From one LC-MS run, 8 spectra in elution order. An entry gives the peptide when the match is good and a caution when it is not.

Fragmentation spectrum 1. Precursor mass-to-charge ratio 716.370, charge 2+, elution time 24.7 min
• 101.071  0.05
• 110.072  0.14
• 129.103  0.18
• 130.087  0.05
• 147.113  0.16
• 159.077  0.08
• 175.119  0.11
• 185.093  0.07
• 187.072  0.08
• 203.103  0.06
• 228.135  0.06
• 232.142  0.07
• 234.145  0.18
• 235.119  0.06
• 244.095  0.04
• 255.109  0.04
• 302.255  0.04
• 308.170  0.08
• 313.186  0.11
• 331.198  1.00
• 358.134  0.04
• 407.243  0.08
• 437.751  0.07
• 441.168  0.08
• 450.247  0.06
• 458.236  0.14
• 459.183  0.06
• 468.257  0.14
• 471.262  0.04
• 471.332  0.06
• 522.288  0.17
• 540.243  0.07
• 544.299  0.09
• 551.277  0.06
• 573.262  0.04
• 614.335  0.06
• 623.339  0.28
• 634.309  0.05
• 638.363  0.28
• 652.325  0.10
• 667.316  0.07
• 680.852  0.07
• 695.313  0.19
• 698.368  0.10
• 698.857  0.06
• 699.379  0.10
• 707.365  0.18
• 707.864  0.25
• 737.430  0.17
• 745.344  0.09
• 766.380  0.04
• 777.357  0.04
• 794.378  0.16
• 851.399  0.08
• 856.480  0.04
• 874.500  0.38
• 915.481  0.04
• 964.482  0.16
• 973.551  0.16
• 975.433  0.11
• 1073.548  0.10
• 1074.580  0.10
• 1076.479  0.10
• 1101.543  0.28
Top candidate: AN(+0.98)GNTVHVGIHPSK (99%)
Explained intensity: 72%
Bond coverage: 13 of 13
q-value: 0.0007
Organism: Ectocarpus siliculosus
Order taken from the database: none
Ions assigned: 110.072 [imm H], 129.103 [y1-18], 130.087 [y1-17], 147.113 [y1], 159.077 [a2], 185.093 [int. PS], 187.072 [b2], 234.145 [y2], 235.119 [int. HP], 244.095 [b3], 308.170 [int. GIH], 313.186 [y3-18], 331.198 [y3], 358.134 [b4], 407.243 [int. HVGI], 437.751 [y8^2+], 441.168 [b5-18], 450.247 [y4-18], 459.183 [b5], 468.257 [y4], 540.243 [b6-18], 551.277 [b11^2+], 614.335 [y12-18^2+], 623.339 [y12^2+], 634.309 [b13-18^2+], 638.363 [y6], 667.316 [a7], 680.852 [y13^2+], 695.313 [b7], 707.365 [p-18^2+], 707.864 [p-17^2+], 737.430 [y7], 766.380 [a8], 777.357 [b8-17], 794.378 [b8], 851.399 [b9], 856.480 [y8-18], 964.482 [b10], 973.551 [y9], 1073.548 [a11], 1101.543 [b11]

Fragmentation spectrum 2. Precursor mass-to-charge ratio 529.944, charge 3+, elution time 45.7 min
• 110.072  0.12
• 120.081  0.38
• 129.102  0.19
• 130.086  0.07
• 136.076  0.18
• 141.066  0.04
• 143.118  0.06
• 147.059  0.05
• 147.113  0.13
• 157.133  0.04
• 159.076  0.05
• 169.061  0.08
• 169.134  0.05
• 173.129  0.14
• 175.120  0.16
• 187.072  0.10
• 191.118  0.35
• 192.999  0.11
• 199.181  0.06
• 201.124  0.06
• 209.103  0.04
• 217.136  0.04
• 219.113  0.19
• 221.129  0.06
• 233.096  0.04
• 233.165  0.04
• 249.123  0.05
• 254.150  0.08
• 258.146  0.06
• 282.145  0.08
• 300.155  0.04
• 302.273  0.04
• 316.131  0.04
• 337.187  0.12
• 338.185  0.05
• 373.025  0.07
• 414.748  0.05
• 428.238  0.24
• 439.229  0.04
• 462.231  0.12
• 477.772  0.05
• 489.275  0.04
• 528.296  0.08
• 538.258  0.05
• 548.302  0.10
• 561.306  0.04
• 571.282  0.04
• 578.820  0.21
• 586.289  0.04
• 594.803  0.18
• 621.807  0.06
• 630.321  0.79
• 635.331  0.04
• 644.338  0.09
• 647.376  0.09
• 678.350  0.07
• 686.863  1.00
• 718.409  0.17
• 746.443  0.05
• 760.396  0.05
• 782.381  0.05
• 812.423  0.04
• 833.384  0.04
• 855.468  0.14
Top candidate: EGLMTTVHAVTATQK picked at isotope +1 (99%)
Explained intensity: 30%
Bond coverage: 10 of 14
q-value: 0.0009
Order taken from the database: E1-G2, T11-Q14
Ions assigned: 110.072 [imm H], 129.102 [y1-18], 130.086 [y1-17], 147.113 [y1], 159.076 [a2], 169.061 [b2-18], 187.072 [b2], 258.146 [y2-17], 282.145 [b3-18], 300.155 [b3], 338.185 [int. TVH], 428.238 [y8^2+], 439.229 [int. TTVH], 477.772 [y9^2+], 528.296 [y10^2+], 548.302 [y5], 578.820 [y11^2+], 635.331 [y12-18^2+], 644.338 [y12^2+], 647.376 [y6], 718.409 [y7], 855.468 [y8]

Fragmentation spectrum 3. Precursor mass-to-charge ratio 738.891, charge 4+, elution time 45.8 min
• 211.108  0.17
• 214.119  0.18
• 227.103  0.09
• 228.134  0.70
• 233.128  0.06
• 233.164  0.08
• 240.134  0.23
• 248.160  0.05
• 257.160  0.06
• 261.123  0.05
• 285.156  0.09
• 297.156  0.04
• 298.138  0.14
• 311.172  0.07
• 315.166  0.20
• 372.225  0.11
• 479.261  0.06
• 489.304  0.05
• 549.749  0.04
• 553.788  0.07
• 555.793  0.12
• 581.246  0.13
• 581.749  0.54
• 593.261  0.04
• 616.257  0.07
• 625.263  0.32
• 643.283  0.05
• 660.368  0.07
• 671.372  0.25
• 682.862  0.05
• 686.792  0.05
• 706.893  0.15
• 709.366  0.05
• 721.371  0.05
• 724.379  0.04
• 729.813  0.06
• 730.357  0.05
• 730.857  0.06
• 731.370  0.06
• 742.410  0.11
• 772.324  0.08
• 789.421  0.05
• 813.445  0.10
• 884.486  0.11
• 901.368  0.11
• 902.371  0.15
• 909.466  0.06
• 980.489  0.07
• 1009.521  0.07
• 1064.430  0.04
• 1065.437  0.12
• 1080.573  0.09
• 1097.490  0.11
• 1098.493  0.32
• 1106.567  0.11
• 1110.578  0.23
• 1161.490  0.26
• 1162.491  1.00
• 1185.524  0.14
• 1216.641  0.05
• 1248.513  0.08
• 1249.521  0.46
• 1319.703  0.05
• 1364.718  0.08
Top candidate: AAAAPVSESKPAAAAAPAAPAAPEAAAPTTPQK (90%)
Explained intensity: 32%
Bond coverage: 10 of 32
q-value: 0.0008
Organism: Ectocarpus siliculosus
Termini: one end was not made by the enzyme
Order taken from the database: P5-A12, P17-A22, P23-E24, P28-T30, P31-K33
Ions assigned: 214.119 [b3], 228.134 [y4-18^2+], 240.134 [int. AAP], 257.160 [y2-18], 285.156 [b4], 298.138 [int. APE], 311.172 [int. AAAP], 372.225 [y3], 479.261 [int. PAAPAA], 555.793 [y11^2+], 671.372 [y6], 682.862 [b16^2+], 742.410 [y7], 813.445 [y8], 884.486 [y9], 1080.573 [b12], 1110.578 [y11], 1364.718 [b16]

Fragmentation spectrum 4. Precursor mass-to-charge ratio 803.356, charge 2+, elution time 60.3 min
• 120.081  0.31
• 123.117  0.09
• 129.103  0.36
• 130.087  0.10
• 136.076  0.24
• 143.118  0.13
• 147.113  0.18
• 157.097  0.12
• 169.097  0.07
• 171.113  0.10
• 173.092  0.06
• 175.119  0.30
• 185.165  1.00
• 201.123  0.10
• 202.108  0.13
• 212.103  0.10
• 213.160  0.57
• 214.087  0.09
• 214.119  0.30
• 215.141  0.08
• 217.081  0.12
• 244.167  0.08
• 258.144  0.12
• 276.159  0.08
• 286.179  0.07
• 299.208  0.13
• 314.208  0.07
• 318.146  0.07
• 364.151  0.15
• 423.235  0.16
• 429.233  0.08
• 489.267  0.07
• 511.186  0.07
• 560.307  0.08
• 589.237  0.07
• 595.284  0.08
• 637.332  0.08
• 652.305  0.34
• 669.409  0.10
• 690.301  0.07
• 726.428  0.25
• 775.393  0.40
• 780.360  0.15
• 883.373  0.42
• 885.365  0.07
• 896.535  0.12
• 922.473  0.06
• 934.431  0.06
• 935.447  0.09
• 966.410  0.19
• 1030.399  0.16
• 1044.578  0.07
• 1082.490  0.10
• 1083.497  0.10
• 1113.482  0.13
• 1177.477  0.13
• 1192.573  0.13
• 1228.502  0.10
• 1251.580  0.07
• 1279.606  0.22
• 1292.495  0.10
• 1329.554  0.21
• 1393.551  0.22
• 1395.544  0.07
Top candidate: VITDFM(+15.99)CQGGDFTR (99%)
Explained intensity: 51%
Bond coverage: 10 of 13
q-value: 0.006
Organism: Ectocarpus siliculosus
Order taken from the database: V1-I2, G10-D11, F12-T13
Ions assigned: 120.081 [imm F], 175.119 [y1], 185.165 [a2], 213.160 [b2], 217.081 [int. TD], 314.208 [b3], 364.151 [int. TDF], 423.235 [y3], 429.233 [b4], 511.186 [int. TDFM(+15.99)], 589.237 [y10^2+], 595.284 [y5], 652.305 [y6], 780.360 [y7], 883.373 [y8], 966.410 [y9-64], 1030.399 [y9], 1113.482 [y10-64], 1177.477 [y10], 1228.502 [y11-64], 1292.495 [y11], 1329.554 [y12-64], 1393.551 [y12]

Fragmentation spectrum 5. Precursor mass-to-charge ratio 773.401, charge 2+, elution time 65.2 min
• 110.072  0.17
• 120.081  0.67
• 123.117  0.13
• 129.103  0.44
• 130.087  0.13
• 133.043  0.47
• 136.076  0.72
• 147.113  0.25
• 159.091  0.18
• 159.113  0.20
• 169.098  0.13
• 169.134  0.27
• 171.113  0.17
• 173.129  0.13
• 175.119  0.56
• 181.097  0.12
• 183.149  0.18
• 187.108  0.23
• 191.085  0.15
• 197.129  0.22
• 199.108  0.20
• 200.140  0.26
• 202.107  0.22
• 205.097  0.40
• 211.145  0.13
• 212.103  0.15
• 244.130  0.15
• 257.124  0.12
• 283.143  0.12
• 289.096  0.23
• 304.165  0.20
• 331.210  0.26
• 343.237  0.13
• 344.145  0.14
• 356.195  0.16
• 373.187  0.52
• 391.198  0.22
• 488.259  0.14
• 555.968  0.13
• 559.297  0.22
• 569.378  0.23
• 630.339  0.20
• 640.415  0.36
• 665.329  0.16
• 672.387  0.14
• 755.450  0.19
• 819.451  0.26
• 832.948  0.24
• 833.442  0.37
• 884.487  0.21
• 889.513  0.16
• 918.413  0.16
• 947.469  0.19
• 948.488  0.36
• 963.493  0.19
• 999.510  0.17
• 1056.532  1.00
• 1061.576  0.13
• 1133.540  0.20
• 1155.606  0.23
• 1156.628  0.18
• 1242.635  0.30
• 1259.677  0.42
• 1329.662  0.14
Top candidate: no peptide assigned

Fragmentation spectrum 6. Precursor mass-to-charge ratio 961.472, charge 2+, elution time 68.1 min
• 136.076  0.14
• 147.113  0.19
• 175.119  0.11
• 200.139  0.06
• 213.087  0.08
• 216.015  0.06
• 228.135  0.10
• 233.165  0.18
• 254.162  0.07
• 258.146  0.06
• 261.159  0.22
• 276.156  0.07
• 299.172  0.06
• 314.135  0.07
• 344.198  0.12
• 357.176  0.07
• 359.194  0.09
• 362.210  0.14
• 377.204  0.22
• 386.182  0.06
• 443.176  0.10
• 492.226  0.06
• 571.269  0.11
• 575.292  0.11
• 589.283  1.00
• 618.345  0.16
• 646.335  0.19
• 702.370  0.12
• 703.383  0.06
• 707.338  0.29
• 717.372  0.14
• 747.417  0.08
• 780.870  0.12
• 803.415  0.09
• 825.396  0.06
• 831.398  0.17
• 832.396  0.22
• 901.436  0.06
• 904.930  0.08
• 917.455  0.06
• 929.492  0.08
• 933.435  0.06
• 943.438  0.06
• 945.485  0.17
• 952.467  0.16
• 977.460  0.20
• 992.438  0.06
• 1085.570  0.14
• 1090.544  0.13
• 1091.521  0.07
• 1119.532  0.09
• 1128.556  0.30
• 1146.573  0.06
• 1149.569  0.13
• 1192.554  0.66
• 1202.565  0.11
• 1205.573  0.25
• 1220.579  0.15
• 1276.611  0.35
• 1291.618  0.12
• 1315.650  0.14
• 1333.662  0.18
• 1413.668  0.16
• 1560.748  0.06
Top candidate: LFTFHADIC(+71.04)TLPDTEK (90%)
Explained intensity: 70%
Bond coverage: 15 of 15
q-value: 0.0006
Organism: Bos taurus
Order taken from the database: none
Ions assigned: 147.113 [y1], 213.087 [int. PD], 233.165 [a2], 258.146 [y2-18], 261.159 [b2], 276.156 [y2], 314.135 [int. PDT], 344.198 [b3-18], 359.194 [y3-18], 362.210 [b3], 377.204 [y3], 386.182 [int. TFH], 443.176 [int. PDTE], 492.226 [y4], 571.269 [y5-18], 589.283 [y5], 618.345 [a5], 646.335 [b5], 702.370 [y6], 707.338 [y12^2+], 717.372 [b6], 780.870 [y13^2+], 803.415 [y7], 831.398 [y14^2+], 832.396 [b7], 904.930 [y15^2+], 945.485 [b8], 952.467 [p-18^2+], 977.460 [y8], 1090.544 [y9], 1119.532 [b9], 1202.565 [b10-18], 1205.573 [y10], 1220.579 [b10], 1276.611 [y11], 1315.650 [b11-18], 1333.662 [b11], 1413.668 [y12], 1560.748 [y13]

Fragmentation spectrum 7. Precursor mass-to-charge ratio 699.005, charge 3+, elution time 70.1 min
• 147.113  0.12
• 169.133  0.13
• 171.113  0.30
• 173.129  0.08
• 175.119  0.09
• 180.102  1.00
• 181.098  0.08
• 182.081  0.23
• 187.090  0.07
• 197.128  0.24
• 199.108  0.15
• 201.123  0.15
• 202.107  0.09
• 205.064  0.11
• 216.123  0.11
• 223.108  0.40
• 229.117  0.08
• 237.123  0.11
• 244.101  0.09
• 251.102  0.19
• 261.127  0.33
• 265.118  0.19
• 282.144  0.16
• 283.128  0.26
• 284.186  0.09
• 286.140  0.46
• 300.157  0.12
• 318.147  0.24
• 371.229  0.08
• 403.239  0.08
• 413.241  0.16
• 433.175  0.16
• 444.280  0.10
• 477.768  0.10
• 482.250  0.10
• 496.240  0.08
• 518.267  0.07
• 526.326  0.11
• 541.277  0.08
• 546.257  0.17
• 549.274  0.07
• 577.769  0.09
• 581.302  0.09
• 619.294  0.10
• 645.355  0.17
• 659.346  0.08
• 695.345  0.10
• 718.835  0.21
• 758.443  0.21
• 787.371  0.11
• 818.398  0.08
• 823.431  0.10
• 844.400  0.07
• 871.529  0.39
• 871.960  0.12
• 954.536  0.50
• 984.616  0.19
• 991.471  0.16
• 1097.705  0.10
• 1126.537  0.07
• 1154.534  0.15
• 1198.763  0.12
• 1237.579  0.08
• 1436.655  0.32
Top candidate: IM(+15.99)GLDLPSGGHLTHGFYTY (90%)
Explained intensity: 30%
Bond coverage: 7 of 18
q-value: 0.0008
Organism: Ectocarpus siliculosus
Termini: one end was not made by the enzyme
Order taken from the database: L4-D5, P7-Y17
Ions assigned: 182.081 [y1], 197.128 [b2-64], 261.127 [b2], 265.118 [y2-18], 283.128 [y2], 286.140 [int. GLD], 318.147 [b3], 433.175 [int. M(+15.99)GLD], 518.267 [a5], 546.257 [b5], 549.274 [int. PSGGHL], 659.346 [b6], 718.835 [y13^2+], 991.471 [y18^2+], 1436.655 [y13]

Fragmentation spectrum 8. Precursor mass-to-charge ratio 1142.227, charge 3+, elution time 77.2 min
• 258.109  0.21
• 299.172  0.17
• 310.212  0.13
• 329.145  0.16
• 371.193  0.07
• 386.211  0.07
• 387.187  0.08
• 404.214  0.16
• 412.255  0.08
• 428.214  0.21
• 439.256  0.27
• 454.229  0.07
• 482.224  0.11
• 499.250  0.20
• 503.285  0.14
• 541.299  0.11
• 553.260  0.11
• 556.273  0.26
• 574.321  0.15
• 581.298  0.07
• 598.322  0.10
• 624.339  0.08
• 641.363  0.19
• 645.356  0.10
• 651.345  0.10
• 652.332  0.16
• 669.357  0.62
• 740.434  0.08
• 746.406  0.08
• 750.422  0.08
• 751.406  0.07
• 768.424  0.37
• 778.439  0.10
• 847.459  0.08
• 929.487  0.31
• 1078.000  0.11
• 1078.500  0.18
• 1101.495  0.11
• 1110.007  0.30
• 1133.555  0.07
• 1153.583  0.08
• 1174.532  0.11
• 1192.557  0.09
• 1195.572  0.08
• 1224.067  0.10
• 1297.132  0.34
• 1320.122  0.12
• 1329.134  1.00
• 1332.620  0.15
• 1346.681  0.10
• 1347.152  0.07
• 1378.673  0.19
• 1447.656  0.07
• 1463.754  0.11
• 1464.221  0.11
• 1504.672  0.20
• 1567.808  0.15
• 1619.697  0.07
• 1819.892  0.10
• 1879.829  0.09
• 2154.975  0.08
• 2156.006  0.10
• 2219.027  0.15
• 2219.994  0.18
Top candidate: AVQEAGLVPIVEPEILM(+15.99)DGDHNM(+31.99)ATTAAVQEK (85%) or another sequence or form (15%)
Explained intensity: 76%
Bond coverage: 21 of 31
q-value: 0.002
Organism: Ectocarpus siliculosus
Order taken from the database: A1-Q3, P9-I10, P13-I15, L16-M17, N22-A24, Q30-K32
Ions assigned: 258.109 [int. QE], 299.172 [b3], 310.212 [int. LVP], 329.145 [int. QEA], 371.193 [int. EAGL], 387.187 [y3-17], 404.214 [y3], 428.214 [b4], 439.256 [int. PIVE], 482.224 [b5-17], 499.250 [b5], 503.285 [y4], 556.273 [b6], 574.321 [y5], 641.363 [a7], 645.356 [y6], 651.345 [b7-18], 652.332 [b7-17], 669.357 [b7], 740.434 [a8], 746.406 [y7], 750.422 [b8-18], 751.406 [b8-17], 768.424 [b8], 847.459 [y8], 1078.000 [y20-64^2+], 1078.500 [y20-64^2+ 13C], 1101.495 [y20-17^2+], 1110.007 [y20^2+], 1174.532 [y21^2+], 1195.572 [y11], 1224.067 [y22^2+], 1297.132 [y24-64^2+], 1320.122 [y24-18^2+], 1329.134 [y24^2+], 1332.620 [y12], 1378.673 [y25^2+], 1447.656 [y13], 1504.672 [y14], 1619.697 [y15], 1879.829 [y17], 2219.027 [y20]

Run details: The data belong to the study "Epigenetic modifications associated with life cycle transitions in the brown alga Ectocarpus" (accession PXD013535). Species: Ectocarpus siliculosus. Peptides were produced with trypsin as the protease. Measured on Q Exactive HF-X (HCD).